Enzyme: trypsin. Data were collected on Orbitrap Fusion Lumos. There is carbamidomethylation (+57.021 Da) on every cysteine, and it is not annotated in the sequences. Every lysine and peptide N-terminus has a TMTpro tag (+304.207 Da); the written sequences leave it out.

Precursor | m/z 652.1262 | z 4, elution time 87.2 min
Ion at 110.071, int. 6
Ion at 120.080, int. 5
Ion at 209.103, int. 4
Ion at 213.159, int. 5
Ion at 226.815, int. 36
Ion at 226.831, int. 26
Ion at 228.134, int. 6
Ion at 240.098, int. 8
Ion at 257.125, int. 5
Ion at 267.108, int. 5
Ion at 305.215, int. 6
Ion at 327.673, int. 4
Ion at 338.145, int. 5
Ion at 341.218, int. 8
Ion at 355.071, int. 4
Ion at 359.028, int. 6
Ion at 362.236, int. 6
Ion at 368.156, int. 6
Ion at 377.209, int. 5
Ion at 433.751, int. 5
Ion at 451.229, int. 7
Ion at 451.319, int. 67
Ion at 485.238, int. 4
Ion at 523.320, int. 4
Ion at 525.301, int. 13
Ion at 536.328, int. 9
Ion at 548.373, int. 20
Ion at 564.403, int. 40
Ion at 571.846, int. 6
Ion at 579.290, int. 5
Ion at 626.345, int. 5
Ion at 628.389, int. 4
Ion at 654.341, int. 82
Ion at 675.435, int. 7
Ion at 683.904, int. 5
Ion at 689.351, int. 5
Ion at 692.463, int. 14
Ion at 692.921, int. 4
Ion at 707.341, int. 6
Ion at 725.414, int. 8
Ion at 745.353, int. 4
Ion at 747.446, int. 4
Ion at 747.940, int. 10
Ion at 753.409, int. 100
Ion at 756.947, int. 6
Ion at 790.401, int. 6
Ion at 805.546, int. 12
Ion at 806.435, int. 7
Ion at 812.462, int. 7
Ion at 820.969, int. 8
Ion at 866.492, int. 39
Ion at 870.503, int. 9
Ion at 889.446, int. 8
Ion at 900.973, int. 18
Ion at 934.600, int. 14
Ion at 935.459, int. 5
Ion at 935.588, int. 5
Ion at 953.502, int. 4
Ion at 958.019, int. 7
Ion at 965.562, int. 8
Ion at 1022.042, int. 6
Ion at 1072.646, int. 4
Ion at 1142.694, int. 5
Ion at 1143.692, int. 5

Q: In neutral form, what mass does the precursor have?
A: Computed: 2604.476 Da. Method: (m/z − 1.00728) × 4.

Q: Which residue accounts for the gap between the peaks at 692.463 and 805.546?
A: The gap amounts to 113.083; the matching residue is leucine or isoleucine (L/I) at residue mass 113.084.

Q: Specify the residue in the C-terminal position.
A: Lysine, K.

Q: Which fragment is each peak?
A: 110.071 Imm-H; 209.103 int AH; 213.159 int VI; 257.125 int QQ; 267.108 int HE; 305.215 intact tag; 338.145 int AHE; 362.236 b1; 451.229 int IAHE; 451.319 y1; 485.238 int VEQQ; 525.301 b2; 536.328 y6²⁺; 564.403 y2; 571.846 y7²⁺; 626.345 a3; 628.389 y8²⁺; 654.341 b3; 675.435 y3-NH3; 683.904 y9-NH3²⁺; 692.463 y3; 725.414 a4; 747.446 y10-H2O²⁺; 747.940 y10-NH3²⁺; 753.409 b4; 805.546 y4; 812.462 y11-NH3²⁺; 820.969 y11²⁺; 866.492 b5; 870.503 y12²⁺; 900.973 b13²⁺; 965.562 b6; 1142.694 y7; 1143.692 y7 iso1

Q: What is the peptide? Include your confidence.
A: GYEVIVEQQIAHELQLK
Match probability: 0.99
Lower-ranked matches: n/a

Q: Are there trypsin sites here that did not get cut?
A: No, none.

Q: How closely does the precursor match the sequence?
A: Calculated m/z 652.1266 implies an error of -0.6 ppm.

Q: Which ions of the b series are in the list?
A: b1, b2, b3, b4, b5, b6 and b13.